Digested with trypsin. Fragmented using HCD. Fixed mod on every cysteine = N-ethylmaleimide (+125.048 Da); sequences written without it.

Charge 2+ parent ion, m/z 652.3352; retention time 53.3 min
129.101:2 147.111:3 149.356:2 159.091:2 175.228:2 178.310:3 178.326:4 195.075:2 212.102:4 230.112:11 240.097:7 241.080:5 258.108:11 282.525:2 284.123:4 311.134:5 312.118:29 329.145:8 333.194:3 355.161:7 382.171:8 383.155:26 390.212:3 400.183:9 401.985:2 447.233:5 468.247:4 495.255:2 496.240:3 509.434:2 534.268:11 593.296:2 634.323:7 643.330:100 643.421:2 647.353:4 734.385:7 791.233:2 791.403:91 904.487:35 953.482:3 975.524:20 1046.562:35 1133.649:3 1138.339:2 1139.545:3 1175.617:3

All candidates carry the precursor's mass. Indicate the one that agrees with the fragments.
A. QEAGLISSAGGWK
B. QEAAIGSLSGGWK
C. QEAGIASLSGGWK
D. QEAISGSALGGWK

B = QEAAIGSLSGGWK. Totals of matched b and y ions: 9 for A, 15 for B, 12 for C and 9 for D.

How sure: 0.99
Explained peaks: y1-H2O (129.101) | y1 (147.111) | imm(W) (159.091) | a2 (230.112) | b2-H2O (240.097) | b2-NH3 (241.080) | b2 (258.108) | b3-H2O (311.134) | b3-NH3 (312.118) | b3 (329.145) | y2 (333.194) | b4-H2O (382.171) | b4-NH3 (383.155) | y3 (390.212) | b4 (400.183) | y4 (447.233) | b5-H2O (495.255) | b5-NH3 (496.240) | y5 (534.268) | precursor-H2O²⁺ (643.330) | y6 (647.353) | y7 (734.385) | y8 (791.403) | y9 (904.487) | y10 (975.524) | y11 (1046.562) | b12-H2O (1139.545) | y12 (1175.617)